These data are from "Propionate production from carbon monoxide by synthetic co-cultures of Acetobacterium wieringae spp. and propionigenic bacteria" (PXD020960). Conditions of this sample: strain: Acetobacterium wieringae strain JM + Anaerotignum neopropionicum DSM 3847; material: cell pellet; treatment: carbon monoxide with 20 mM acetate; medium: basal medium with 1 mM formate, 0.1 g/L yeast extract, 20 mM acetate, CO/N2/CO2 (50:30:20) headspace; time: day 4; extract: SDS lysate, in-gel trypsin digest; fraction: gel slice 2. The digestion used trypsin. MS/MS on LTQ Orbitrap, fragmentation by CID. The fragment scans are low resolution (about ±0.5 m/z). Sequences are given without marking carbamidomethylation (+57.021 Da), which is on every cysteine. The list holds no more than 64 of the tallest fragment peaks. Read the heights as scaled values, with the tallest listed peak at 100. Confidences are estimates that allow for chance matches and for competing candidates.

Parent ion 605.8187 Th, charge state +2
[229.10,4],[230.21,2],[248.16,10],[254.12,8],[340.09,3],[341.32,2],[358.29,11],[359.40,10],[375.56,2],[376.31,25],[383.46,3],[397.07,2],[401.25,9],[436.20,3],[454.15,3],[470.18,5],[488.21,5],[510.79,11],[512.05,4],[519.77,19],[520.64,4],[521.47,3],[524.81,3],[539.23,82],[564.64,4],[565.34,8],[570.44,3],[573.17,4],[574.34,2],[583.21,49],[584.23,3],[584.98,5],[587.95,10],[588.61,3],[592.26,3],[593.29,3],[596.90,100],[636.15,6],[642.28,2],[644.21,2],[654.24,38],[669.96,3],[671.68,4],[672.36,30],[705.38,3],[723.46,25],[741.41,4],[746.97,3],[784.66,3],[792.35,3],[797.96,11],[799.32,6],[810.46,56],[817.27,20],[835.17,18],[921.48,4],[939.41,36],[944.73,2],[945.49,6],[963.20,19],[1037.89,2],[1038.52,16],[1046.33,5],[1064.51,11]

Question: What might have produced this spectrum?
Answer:
* ATVESLAYQTK, 0.99

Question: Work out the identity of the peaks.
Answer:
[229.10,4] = n/a,[230.21,2] = n/a,[248.16,10] = y2,[254.12,8] = b3-H2O,[340.09,3] = n/a,[341.32,2] = n/a,[358.29,11] = y3-H2O,[359.40,10] = n/a,[375.56,2] = n/a,[376.31,25] = y3,[383.46,3] = n/a,[397.07,2] = n/a,[401.25,9] = b4,[436.20,3] = n/a,[454.15,3] = n/a,[470.18,5] = b5-H2O,[488.21,5] = b5,[510.79,11] = y9-H2O^2,[512.05,4] = n/a,[519.77,19] = y9^2,[520.64,4] = n/a,[521.47,3] = n/a,[524.81,3] = n/a,[539.23,82] = y4,[564.64,4] = n/a,[565.34,8] = n/a,[570.44,3] = y10^2,[573.17,4] = n/a,[574.34,2] = n/a,[583.21,49] = b6-H2O,[584.23,3] = b6-H2O 13C,[584.98,5] = n/a,[587.95,10] = n/a,[588.61,3] = n/a,[592.26,3] = y5-H2O,[593.29,3] = y5-NH3,[596.90,100] = prec-H2O^2,[636.15,6] = n/a,[642.28,2] = n/a,[644.21,2] = n/a,[654.24,38] = b7-H2O,[669.96,3] = n/a,[671.68,4] = n/a,[672.36,30] = b7,[705.38,3] = y6-H2O,[723.46,25] = y6,[741.41,4] = n/a,[746.97,3] = n/a,[784.66,3] = n/a,[792.35,3] = y7-H2O,[797.96,11] = n/a,[799.32,6] = n/a,[810.46,56] = y7,[817.27,20] = n/a,[835.17,18] = n/a,[921.48,4] = y8-H2O,[939.41,36] = y8,[944.73,2] = n/a,[945.49,6] = b9-H2O,[963.20,19] = n/a,[1037.89,2] = n/a,[1038.52,16] = y9,[1046.33,5] = n/a,[1064.51,11] = b10

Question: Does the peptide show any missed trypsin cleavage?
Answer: The peptide contains none.

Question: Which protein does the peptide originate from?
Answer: Glycerol kinase (glpK_1, A0A1F2PKB5, Acetobacterium wieringae), residues 375 to 385 (not unique: other genes encoding it, 1).

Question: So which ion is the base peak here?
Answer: m/z 596.90: prec-H2O^2, the whole peptide after loss of water.